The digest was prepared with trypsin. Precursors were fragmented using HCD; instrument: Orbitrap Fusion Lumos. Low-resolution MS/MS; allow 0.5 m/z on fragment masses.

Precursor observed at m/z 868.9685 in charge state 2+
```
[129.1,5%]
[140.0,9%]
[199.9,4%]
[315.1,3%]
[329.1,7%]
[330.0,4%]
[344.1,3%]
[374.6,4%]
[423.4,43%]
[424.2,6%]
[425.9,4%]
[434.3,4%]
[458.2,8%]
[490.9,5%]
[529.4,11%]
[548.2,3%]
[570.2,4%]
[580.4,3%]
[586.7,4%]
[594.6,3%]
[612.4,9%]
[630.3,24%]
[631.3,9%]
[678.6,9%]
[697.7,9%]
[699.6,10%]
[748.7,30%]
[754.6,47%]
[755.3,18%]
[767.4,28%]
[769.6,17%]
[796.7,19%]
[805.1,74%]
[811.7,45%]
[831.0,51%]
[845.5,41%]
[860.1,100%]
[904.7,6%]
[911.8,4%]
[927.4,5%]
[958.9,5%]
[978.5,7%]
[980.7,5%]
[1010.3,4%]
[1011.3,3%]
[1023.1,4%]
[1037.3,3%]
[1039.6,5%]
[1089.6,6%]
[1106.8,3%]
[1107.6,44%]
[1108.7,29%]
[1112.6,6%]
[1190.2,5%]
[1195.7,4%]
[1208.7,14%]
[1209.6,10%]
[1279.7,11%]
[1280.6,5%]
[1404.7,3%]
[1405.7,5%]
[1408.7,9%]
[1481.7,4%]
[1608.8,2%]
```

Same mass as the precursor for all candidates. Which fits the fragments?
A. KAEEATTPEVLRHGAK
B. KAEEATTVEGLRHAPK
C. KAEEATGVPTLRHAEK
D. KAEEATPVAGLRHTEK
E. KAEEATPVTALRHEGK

E

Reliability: 0.99
Annotation:
  860.1 parent-H2O++
  805.1 y15++
  1107.6 y10
  1108.7 y10 iso1
  767.4 b14++
  630.3 b6
  769.6 y14++
  1208.7 y11
  529.4 b5
  1279.7 y12
  1209.6 y11 iso1
  1408.7 y13
  612.4 b6-H2O
  631.3 b6 iso1
  458.2 b4
  329.1 b3
  1089.6 y10-H2O
  927.4 b9
  129.1 y1-H2O
  1280.6 y12 iso1
  1404.7 b13
  315.1 y3-H2O
  1608.8 y15